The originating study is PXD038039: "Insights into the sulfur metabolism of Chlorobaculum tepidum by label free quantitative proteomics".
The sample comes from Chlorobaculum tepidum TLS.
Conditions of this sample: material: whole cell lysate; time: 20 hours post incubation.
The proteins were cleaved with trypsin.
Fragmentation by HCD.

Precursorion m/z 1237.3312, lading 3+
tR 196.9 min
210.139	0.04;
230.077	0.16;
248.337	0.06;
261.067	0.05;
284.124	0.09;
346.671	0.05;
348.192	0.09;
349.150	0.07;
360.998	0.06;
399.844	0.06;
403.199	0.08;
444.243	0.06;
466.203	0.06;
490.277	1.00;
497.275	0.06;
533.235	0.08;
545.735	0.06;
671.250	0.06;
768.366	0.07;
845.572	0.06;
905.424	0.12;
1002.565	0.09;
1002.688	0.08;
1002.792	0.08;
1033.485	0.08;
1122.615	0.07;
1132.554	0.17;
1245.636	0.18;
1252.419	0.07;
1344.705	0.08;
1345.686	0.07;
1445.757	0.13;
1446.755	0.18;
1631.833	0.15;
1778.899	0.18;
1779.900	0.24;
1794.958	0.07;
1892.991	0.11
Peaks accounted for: 490.277 is y4; 768.366 is y6; 905.424 is y7; 1033.485 is y8; 1132.554 is y9; 1245.636 is y10; 1344.705 is y11; 1445.757 is y12; 1631.833 is y13; 1778.899 is y14; 230.077 is b3; 533.235 is b6; 284.124 is internal DPA; 348.192 is internal ALY; 1446.755 is y12 iso1; 1779.900 is y14 iso1
Sequence: GGDFVGVGLLGTTLAIALYIFWTVIVQHYDPAFR
Est. probability: 0.90
Other possibilities: none
PTMs: none
Formula: C179H265N41O45
Cleavages seen: 12 of 33
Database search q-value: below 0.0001
Measured neutral mass: 3708.972 Da
Residues whose order the peaks leave open: G1-D3, F4-G6, V7-I20, Y29-D30, P31-R34